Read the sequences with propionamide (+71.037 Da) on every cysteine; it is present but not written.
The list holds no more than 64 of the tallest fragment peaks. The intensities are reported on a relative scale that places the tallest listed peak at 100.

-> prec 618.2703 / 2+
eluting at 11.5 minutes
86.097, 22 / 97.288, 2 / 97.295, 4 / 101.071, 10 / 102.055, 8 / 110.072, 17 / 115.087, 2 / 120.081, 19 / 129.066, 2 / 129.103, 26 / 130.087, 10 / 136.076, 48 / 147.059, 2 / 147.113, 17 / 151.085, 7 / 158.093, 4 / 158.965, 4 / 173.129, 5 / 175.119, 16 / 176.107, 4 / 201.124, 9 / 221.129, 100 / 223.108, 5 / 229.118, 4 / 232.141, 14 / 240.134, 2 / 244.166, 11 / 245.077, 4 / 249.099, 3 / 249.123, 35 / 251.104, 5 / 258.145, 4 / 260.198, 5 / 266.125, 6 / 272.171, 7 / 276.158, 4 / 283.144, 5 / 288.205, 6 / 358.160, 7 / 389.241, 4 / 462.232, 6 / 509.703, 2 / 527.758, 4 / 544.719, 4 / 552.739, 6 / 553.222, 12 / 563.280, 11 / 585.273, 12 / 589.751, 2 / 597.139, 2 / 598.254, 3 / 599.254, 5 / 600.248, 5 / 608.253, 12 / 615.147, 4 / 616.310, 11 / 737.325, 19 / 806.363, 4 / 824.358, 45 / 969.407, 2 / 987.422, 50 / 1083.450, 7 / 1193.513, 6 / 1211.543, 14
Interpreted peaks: E immonium at 102.055, F immonium at 120.081, Y immonium at 136.076, y_1-NH3 at 158.093, y_1 at 175.119, a_2 at 221.129, YS-CO internal at 223.108, y_2 at 232.141, b_2 at 249.123, YS internal at 251.104, y_4 at 462.232, y_5 at 563.280, y_6 at 737.325, y_7 at 824.358, y_8-H2O at 969.407, y_8 at 987.422
Matches:
- TFYSCTTEGR	very high, 99%
Mods: only the fixed ones | Molecular formula: C52H78N14O19S | Mass error: -2.3 ppm | Explained intensity: 54% | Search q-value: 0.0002 | Taxon: Homo sapiens

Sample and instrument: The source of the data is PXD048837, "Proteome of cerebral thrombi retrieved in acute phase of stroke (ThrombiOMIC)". The sample material stems from Homo sapiens. Conditions of this sample: material: cerebral thrombus; clinical group: acute ischemic stroke with large vessel occlusion; treatment: mechanical thrombectomy; extract: gel portion 130-40 kDa, in-gel tryptic digest. Cleavage enzyme: trypsin. MS2 spectra: HCD, acquired on Q Exactive.